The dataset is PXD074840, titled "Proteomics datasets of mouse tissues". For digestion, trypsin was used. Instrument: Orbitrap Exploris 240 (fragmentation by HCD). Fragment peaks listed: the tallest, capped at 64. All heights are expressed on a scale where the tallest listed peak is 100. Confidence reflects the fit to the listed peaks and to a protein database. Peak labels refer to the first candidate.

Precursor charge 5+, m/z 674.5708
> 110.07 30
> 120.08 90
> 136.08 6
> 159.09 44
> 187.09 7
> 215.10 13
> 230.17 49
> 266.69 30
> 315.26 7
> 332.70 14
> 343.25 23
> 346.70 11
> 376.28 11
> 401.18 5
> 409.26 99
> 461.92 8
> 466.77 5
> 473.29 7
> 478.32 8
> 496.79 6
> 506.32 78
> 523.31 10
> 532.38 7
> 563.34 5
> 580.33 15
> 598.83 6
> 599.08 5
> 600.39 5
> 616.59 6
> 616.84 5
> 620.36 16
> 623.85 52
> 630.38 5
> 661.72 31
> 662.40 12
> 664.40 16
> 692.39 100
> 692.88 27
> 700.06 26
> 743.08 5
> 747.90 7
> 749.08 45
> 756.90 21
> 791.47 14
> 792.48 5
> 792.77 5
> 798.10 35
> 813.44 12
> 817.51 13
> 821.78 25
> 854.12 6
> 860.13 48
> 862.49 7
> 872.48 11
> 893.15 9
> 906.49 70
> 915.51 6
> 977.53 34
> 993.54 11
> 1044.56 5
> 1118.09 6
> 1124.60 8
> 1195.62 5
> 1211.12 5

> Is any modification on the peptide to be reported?
Yes, this peptide has a TMT 6/10/11-plex tag on the N-terminus, a TMT 6/10/11-plex tag on K10 and a TMT 6/10/11-plex tag on K22.

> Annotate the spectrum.
376.28 y1 | 532.38 y2 | 266.69 y2²⁺ | 817.51 y5 | 409.26 y5²⁺ | 466.77 y6²⁺ | 523.31 y7²⁺ | 580.33 y8²⁺ | 623.85 y9²⁺ | 461.92 y10³⁺ | 756.90 y11²⁺ | 813.44 y12²⁺ | 661.72 y13³⁺ | 700.06 y14³⁺ | 749.08 y15³⁺ | 798.10 y16³⁺ | 821.78 y17³⁺ | 860.13 y18³⁺ | 893.15 y19³⁺ | 343.25 b1 | 506.32 b2 | 692.39 b3 | 791.47 b4 | 906.49 b5 | 977.53 b6 | 1124.60 b7 | 872.48 b10²⁺ | 993.54 b12²⁺ | 630.38 y3-NH3 | 915.51 y6-NH3 | 747.90 y11-H2O²⁺ | 315.26 a1 | 478.32 a2 | 664.40 a3 | 215.10 int. VD | 401.18 int. WVD | 473.29 int. DK[TMT6plex] | 600.39 int. K[TMT6plex]IE | 620.36 int. FDK[TMT6plex] | 110.07 imm(H) | 120.08 imm(F) | 136.08 imm(Y) | 159.09 imm(W) | 230.17 cleaved tag

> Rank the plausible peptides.
[TMT6plex]-LYWVDAFFDK[TMT6plex]IEHSNLDGLDRK[TMT6plex] (prob. 99%)

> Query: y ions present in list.
y1, y2, y5, y6, y7, y8, y9, y10, y11, y12, y13, y14, y15, y16, y17, y18 and y19.

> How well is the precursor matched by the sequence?
Referenced to the computed m/z of 674.5707, the error is +0.1 ppm.

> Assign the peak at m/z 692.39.
That's b3 at m/z 692.39, in other words the first 3 residues (LYW), charge 1+.